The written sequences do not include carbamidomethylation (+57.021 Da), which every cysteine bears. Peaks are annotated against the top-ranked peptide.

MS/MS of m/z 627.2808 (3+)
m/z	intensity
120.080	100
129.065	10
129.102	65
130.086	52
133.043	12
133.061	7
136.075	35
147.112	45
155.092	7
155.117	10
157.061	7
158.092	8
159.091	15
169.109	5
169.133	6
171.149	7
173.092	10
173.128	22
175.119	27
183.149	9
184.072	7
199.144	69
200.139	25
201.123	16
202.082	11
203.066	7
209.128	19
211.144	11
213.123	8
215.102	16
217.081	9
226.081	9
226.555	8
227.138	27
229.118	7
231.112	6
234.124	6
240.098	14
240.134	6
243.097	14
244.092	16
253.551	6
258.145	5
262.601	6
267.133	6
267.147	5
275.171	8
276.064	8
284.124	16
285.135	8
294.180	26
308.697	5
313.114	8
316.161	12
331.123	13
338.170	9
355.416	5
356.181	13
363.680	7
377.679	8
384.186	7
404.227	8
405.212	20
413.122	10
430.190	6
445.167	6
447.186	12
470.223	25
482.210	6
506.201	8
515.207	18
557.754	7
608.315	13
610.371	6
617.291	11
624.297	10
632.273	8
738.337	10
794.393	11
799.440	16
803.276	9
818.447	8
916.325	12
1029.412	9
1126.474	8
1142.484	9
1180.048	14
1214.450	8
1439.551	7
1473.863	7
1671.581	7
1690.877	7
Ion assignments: 147.112 (y1 +K), 294.180 (y2 +F), 624.297 (y5 +SDQ), 738.337 (y6 +N), 1126.474 (y9 +CDL), 632.273 (y10²⁺ +H), 227.138 (b2 +[+26.0157]-IS), 356.181 (b3 +E), 470.223 (b4 +N), 617.291 (b5 +F), 377.679 (b6²⁺ +H), 1029.412 (b8 +CD), 515.207 (b8²⁺), 1142.484 (b9 +L), 129.102 (y1-H2O), 130.086 (y1-NH3), 404.227 (y3-H2O), 405.212 (y3-NH3), 209.128 (b2-H2O), 338.170 (b3-H2O), 506.201 (b8-H2O²⁺), 199.144 (a2), 313.114 (internal SEN-H2O), 331.123 (internal SEN), 413.122 (internal HCD), 430.190 (internal DLNS), 445.167 (internal FHC), 120.080 (immonium F), 133.043 (immonium C(cam))
Putative peptide: [+26.0157]-ISENFHCDLNSDQFK
Probability: 90%
Matched intensity: 50%; Backbone bonds with an ion: 10 of 14; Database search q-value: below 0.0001; Protein: Dedicator of cytokinesis protein 8 (DOCK8, Q8NF50); Position in protein: 299-313; Measured neutral mass: 1878.821 Da; Residues whose order the peaks leave open: I1-S2, C7-D8, S11-Q13

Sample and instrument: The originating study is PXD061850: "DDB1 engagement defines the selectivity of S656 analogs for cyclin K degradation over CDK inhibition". The biological source of the sample is Homo sapiens. Conditions of this sample: strain: OCI-AML5; material: cells. The protein sample was treated with trypsin for digestion. Instrument = Q Exactive HF; fragmentation = HCD.